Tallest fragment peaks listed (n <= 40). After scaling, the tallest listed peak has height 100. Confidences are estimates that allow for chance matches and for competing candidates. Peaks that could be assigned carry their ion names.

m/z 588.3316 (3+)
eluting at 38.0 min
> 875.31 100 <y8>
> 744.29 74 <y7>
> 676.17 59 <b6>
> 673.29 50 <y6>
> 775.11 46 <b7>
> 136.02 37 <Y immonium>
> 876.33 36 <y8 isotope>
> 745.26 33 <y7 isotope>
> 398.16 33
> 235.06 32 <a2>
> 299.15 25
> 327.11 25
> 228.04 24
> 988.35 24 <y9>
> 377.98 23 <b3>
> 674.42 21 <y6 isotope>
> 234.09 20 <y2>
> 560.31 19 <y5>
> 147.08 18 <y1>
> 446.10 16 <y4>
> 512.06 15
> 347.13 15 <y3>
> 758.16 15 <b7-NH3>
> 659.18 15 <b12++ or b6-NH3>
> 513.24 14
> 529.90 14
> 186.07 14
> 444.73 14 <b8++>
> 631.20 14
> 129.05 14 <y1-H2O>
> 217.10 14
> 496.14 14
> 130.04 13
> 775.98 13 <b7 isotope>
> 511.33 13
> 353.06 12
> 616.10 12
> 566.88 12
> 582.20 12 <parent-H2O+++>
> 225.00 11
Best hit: VYDALNVLMAINVISK [0.99]
Chemical formula: C80H135N19O23S
Theoretical neutral mass: 1761.9699 Da
Error: +1.7 ppm
Intensity explained: 71%
From protein: Transcription factor Dp (Dp, Q24318)
Precursor neutral mass: 1761.973 Da
Order not fixed by the main ion series: V1-D3, A4-N6

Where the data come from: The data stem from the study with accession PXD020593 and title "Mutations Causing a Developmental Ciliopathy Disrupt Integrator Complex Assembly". The study's record names Drosophila melanogaster and Homo sapiens. The proteins had been digested by trypsin. Which instrument? Orbitrap Fusion. Fragment m/z values are accurate only to about 0.5.